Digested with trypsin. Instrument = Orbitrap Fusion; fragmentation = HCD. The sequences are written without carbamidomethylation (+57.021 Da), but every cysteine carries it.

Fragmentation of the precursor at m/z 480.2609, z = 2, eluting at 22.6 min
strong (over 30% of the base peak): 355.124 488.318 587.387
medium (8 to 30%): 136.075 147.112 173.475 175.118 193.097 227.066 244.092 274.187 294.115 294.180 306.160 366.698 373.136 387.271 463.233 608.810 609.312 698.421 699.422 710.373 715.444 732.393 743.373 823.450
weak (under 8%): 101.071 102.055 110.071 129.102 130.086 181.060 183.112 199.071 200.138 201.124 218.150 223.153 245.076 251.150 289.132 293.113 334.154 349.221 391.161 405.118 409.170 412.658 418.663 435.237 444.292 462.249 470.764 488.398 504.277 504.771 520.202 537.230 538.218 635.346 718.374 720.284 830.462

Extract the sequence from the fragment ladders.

Precursor m/z 480.2609 at 2+ works out to 958.507 Da neutral mass.

y ions in order from the C-terminus, measured from water plus a proton (19.018):
y1 175.118: +156.100 = R
y2 274.187: +99.069 = V
y3 387.271: +113.084 = L/I
y4 488.318: +101.047 = T
y5 587.387: +99.069 = V
y6 715.444: +128.057 = Q
Beyond the last y ion, up to the whole peptide (MH+): 244.07 = a gap that may be D + E, or M(+15.99) + P (this step gives no order)

b series, read from the N-terminus, beginning at a proton (1.007):
b2 245.076: +244.069 = a gap that may be D + E, or M(+15.99) + P (this step gives no order)
b3 373.136: +128.060 = Q

That gives (244.069 Da)QVTLVR; these steps do not settle the rest. L = Leu or Ile.

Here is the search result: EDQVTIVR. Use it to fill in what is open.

- ED: calculated 244.070, observed 244.069
The whole peptide comes to 958.508 Da, against 958.507 measured.

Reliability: almost certain
Explained peaks:
- 488.32: y4
- 587.39: y5
- 355.12: b3-H2O
- 715.44: y6
- 274.19: y2
- 387.27: y3
- 244.09: int(DQ)
- 227.07: b2-H2O
- 373.14: b3
- 698.42: y6-NH3
- 175.12: y1
- 201.12: int(VT)
- 101.07: imm Q
- 349.22: y6-H2O^2
- 183.11: int(VT-H2O)
- 245.08: b2
- 102.06: a1